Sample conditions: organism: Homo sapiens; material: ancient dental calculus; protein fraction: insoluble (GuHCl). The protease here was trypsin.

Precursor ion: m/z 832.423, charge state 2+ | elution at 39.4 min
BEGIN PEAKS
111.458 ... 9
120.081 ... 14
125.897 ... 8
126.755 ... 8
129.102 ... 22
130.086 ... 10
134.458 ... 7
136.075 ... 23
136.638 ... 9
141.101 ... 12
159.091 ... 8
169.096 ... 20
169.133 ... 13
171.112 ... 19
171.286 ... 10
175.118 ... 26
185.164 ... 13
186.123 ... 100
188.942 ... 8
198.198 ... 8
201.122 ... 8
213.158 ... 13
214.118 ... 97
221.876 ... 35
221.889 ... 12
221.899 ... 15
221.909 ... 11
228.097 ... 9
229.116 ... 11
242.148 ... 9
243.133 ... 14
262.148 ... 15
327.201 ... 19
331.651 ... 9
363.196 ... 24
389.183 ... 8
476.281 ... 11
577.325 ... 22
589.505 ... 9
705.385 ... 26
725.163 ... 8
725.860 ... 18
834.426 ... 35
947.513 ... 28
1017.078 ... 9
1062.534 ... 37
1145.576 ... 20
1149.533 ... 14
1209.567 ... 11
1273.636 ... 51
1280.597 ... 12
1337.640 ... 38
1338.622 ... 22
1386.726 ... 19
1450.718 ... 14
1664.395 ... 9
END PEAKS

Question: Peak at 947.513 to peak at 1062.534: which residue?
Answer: The gap comes to 115.021. The residue that fits is aspartate (D), residue mass 115.027.

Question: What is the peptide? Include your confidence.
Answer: NVIGAM(ox)DLEQTLTSR (confidence 99%)

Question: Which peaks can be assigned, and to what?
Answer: a(2) at 186.123, b(2) at 214.118, y(12)-CH4SO at 1273.636, y(12) at 1337.640, y(9) at 1062.534, y(7) at 834.426, y(8) at 947.513, y(6) at 705.385, y(1) at 175.118, y(3) at 363.196, y(5) at 577.325, y(10)-CH4SO at 1145.576, b(3) at 327.201, int IG at 171.112, y(13)++ at 725.860, y(2) at 262.148, int LE at 243.133, y(13) at 1450.718, int VI-CO at 185.164, int VI at 213.158, y(11) at 1280.597, y(4) at 476.281, int DL at 229.116, y(10) at 1209.567, int IGA at 242.148, int DL-CO at 201.122, int IGAM(ox) at 389.183

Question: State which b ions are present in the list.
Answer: b2 and b3.

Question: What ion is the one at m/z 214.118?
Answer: The peak at m/z 214.118 comes from b(2), that is, the first 2 residues (NV), charge 1+.